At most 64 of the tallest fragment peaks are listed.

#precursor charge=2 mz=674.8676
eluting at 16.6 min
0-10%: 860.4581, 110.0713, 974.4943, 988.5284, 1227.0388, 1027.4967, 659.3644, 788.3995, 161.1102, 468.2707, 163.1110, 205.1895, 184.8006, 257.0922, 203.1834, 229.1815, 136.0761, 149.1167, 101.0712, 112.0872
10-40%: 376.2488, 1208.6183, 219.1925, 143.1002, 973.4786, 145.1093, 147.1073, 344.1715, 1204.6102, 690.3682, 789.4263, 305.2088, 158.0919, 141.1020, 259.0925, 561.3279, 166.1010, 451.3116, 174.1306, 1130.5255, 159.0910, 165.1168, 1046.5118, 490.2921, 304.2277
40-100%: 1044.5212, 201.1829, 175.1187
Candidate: (itraq8)-ANAEVAQWR, 0.99
Elemental formula: C52[13C]7H93N18[15N]O17
Calculated monoisotopic mass: 1347.7202 Da
Precursor error: +0.3 ppm
Share of listed intensity explained: 35%
Residues whose order the peaks leave open: A6-Q7
Annotation:
101.0712: immonium Q
112.0872: immonium R-NH3
158.0919: y1-NH3
159.0910: immonium W
175.1187: y1
305.2088: whole tag
344.1715: y2-NH3
376.2488: b1
490.2921: b2
561.3279: b3
659.3644: y5
690.3682: b4
788.3995: y6
789.4263: b5
973.4786: y8
988.5284: b7

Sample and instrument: The peptides come from proteins digested with trypsin. Analysis was carried out on Q Exactive.